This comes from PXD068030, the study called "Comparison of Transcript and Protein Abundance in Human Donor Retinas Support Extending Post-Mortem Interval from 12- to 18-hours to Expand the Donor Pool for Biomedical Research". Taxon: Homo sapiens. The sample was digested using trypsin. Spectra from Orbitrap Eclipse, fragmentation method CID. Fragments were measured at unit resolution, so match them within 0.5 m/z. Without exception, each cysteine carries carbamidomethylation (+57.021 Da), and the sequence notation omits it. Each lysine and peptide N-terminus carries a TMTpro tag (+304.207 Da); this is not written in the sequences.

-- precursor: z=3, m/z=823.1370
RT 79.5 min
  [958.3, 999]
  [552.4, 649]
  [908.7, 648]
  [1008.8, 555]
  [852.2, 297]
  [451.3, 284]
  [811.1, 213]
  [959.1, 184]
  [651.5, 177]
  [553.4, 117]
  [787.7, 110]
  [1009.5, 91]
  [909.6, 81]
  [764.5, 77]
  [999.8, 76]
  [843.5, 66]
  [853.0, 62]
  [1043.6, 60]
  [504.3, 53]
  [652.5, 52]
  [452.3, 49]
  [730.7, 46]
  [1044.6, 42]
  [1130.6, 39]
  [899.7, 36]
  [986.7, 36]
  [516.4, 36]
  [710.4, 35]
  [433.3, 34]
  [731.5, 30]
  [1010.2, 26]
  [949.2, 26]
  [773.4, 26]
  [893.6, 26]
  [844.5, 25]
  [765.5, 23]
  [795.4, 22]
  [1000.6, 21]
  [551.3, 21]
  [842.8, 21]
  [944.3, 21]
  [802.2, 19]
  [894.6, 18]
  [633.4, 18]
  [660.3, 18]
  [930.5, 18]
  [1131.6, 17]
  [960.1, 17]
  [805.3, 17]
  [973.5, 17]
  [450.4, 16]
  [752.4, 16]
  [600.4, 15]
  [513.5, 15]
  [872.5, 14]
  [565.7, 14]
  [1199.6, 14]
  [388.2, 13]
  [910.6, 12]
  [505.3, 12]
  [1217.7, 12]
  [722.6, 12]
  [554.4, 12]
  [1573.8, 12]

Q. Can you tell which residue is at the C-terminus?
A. Lysine (K).

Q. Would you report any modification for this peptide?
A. No, none to report.

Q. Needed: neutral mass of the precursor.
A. Take the m/z, subtract 1.00728, multiply what remains by 3, and you get 2466.389 Da.

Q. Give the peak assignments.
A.
552.4	y7++
1008.8	b15++
852.2	b12++
451.3	y1+
787.7	y11++
764.5	y4+
843.5	b12-H2O++
452.3	y1+ 13C
433.3	y1-H2O+
893.6	b5+
765.5	y4+ 13C
795.4	b11++
894.6	b5+ 13C

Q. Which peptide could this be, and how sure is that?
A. YVRGLLQTEPQNNQAK (0.95)

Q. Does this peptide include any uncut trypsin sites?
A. 1, namely after R3.

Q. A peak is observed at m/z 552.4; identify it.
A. Peak at m/z 552.4, assigned y7++: the last 7 residues (PQNNQAK), charge 2+.